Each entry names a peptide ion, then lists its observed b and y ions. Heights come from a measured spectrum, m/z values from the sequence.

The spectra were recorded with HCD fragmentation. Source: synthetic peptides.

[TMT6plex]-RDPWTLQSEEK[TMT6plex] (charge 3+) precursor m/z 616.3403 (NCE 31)
> 193.639 3 (b1++)
> 251.153 65 (b2++)
> 299.679 2 (b3++)
> 361.200 3 (y4++)
> 376.276 30 (y1)
> 386.271 3 (b1)
> 392.719 9 (b4++)
> 425.229 5 (y5++)
> 443.243 26 (b5++)
> 481.771 3 (y6++)
> 499.785 29 (b6++)
> 501.298 48 (b2)
> 505.318 40 (y2)
> 532.295 1 (y7++)
> 563.814 80 (b7++)
> 607.330 23 (b8++)
> 634.361 35 (y3)
> 671.851 24 (b9++)
> 673.861 31 (y9++)
> 721.393 100 (y4)
> 736.373 14 (b10++)
> 784.430 5 (b4)
> 849.452 47 (y5)
> 885.478 8 (b5)
> 962.536 19 (y6)
> 998.562 12 (b6)
> 1063.583 11 (y7)
> 1126.621 5 (b7)
> 1346.715 20 (y9)

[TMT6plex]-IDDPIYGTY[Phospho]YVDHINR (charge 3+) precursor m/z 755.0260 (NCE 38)
> 175.119 12 (y1)
> 270.156 5 (y4++)
> 289.162 12 (y2)
> 327.670 3 (y5++)
> 343.254 9 (b1)
> 377.204 2 (y6++)
> 402.246 12 (y3)
> 458.281 19 (b2)
> 458.735 4 (y7++)
> 539.305 53 (y4)
> 573.308 100 (b3)
> 580.250 5 (y8++)
> 630.774 6 (y9++)
> 654.332 25 (y5)
> 659.285 8 (y10++)
> 670.361 45 (b4)
> 740.816 4 (y11++)
> 753.400 15 (y6)
> 783.445 52 (b5)
> 916.464 16 (y7)
> 946.508 9 (b6)
> 1003.530 5 (b7)
> 1104.578 2 (b8)
> 1159.493 7 (y8)
> 1260.541 3 (y9)
> 1317.562 10 (y10)
> 1480.626 6 (y11)

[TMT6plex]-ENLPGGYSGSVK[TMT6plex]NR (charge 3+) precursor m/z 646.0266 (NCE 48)
> 175.119 23 (y1)
> 289.162 6 (y2)
> 359.213 56 (b1)
> 473.256 100 (b2)
> 488.790 1 (y7++)
> 570.322 1 (y8++)
> 586.340 40 (b3)
> 598.833 1 (y9++)
> 627.344 3 (y10++)
> 646.420 2 (y3)
> 675.870 5 (y11++)
> 683.393 1 (b4)
> 732.412 2 (y12++)
> 740.414 6 (b5)
> 745.488 2 (y4)
> 797.435 9 (b6)
> 889.542 3 (y6)
> 976.574 5 (y7)
> 1139.637 1 (y8)
> 1253.680 4 (y10)
> 1350.733 5 (y11)